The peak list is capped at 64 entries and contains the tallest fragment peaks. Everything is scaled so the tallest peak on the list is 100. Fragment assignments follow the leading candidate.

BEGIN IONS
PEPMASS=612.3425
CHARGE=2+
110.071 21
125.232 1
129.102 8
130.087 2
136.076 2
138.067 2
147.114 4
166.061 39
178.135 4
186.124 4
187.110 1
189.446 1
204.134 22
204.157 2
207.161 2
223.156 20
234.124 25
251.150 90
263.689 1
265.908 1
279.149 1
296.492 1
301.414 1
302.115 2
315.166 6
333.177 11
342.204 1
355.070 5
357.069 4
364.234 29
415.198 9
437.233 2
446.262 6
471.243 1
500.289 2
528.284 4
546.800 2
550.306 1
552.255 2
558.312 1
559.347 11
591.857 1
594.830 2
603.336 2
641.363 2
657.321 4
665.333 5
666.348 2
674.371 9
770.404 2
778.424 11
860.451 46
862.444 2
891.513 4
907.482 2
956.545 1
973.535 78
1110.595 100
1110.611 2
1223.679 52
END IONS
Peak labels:
Imm-H	110.07
y1-H2O	129.10
y1-NH3	130.09
y1	147.11
y2-H2O	186.12
y2-NH3	187.11
y2	204.13
a2	223.16
b2	251.15
internal WD	302.12
y3-H2O	315.17
y3	333.18
internal DLL	342.20
b3	364.23
internal LWD	415.20
y4	446.26
internal DLLE	471.24
internal LWDL	528.28
y9-H2O²⁺	546.80
internal HLWD	552.26
y5	559.35
parent-H2O²⁺	603.34
y6	674.37
b6	778.42
y7	860.45
b7	891.51
y8	973.54
y9	1110.60
parent	1223.68
Likeliest peptide: IHLWDLLEGK
Reliability: 0.99
PTMs: none
Formula: C58H90N14O15
Matched intensity: 82%
Bonds covered: 9 of 9
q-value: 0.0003
Source protein: Caprin-1 (CAPRIN1, Q14444)
Neutral mass: 1222.670 Da
Specificity: one end was not made by the enzyme

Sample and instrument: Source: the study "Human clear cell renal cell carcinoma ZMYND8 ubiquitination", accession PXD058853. Sampled organism(s): Homo sapiens. Recorded for this sample: strain: HEK293T; material: cell lysate immunoprecipitate; genotype: overexpression of tagged ZMYND8, ubiquitin and SPOP. The sample was digested using trypsin. For these measurements the instrument was LTQ Orbitrap Elite. Processing: isotope clusters collapsed and converted to charge 1; other peaks left as measured.